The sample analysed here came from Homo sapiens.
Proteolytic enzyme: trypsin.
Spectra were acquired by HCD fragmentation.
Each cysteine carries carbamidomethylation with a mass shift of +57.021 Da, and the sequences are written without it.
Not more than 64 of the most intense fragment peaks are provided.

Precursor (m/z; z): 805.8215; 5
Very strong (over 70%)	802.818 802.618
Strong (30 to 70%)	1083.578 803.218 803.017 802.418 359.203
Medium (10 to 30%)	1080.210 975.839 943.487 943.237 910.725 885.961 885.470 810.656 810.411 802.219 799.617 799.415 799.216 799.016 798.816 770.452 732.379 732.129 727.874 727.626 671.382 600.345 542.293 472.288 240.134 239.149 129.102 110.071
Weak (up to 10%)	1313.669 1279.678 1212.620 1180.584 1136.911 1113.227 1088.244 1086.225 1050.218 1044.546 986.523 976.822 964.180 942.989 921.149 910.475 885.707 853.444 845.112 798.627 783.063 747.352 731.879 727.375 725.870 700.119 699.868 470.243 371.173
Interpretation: QKMVNYIQMKLDLERETIELVHTEPTDVAQLPSR
Probability: 0.90
Monoisotopic mass: 4024.0762 Da; Precursor mass error: -1.3 ppm; Bonds covered: 14 of 33; Protein match: Twinfilin-2 (TWF2, Q6IBS0); Position in protein: 195-228; Protein's organism: Homo sapiens; Measured neutral mass: 4024.071 Da; Order taken from the database: Q1-I7, Q8-K10, L11-D12, L13-V21, P32-R34
Ion assignments:
* 110.071 = Imm-H
* 239.149 = b2-H2O
* 240.134 = b2-NH3
* 359.203 = y3
* 371.173 = b3-NH3
* 470.243 = b4-NH3
* 472.288 = y4
* 542.293 = y10++
* 600.345 = y5
* 671.382 = y6
* 725.870 = y13++
* 747.352 = b6-NH3
* 770.452 = y7
* 802.219 = precursor-H2O^5
* 802.418 = precursor-NH3^5
* 802.618 = precursor-NH3^5 13C
* 802.818 = precursor-NH3^5 13C2
* 803.017 = precursor-NH3^5 13C3
* 845.112 = y22+++
* 885.470 = y8
* 921.149 = y24+++
* 986.523 = y9
* 1050.218 = y27+++
* 1083.578 = y10
* 1212.620 = y11
* 1279.678 = b21-NH3++
* 1313.669 = y12